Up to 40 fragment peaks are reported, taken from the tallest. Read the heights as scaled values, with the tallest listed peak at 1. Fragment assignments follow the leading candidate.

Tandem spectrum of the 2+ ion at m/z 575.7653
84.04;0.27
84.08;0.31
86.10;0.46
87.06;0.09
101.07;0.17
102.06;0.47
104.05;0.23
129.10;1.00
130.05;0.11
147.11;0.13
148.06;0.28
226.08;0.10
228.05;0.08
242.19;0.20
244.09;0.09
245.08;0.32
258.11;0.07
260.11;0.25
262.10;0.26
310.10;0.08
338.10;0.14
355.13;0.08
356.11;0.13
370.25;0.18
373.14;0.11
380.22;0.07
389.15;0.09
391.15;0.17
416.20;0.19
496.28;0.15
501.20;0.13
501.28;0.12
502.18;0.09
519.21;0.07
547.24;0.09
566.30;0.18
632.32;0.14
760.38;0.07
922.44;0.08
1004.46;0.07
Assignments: 102.06 [imm E] | 86.10 [imm L/I] | 245.08 [y2-NH3] | 84.08 [imm K-NH3] | 148.06 [y1] | 84.04 [imm E-H2O] | 262.10 [y2] | 260.11 [internal QM] | 104.05 [imm M] | 242.19 [b2] | 370.25 [b3] | 101.07 [imm Q] | 391.15 [y3] | 632.32 [b5] | 501.20 [y4-H2O] | 501.28 [b4] | 130.05 [y1-H2O] | 373.14 [y3-H2O] | 502.18 [y4-NH3] | 87.06 [imm N] | 389.15 [internal MQE] | 244.09 [y2-H2O] | 760.38 [b6] | 258.11 [internal QE] | 519.21 [y4]
Matches:
#1 IKQMMQENE	very strong, 99%
Molecular formula: C46H79N13O17S2 | Theoretical neutral mass: 1149.5158 Da | Precursor mass error: +0.2 ppm | Intensity explained: 65% | Backbone bonds with an ion: 7 of 8 | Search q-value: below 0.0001 | Observed mass: 1149.516 Da | Order not fixed by the main ion series: I1-K2

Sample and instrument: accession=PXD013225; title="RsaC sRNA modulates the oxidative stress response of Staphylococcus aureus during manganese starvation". The sample comes from Staphylococcus aureus. Experimental condition: material: cytoplasmic proteins; method: label-free nanoLC-MS/MS. Proteins were proteolysed with trypsin.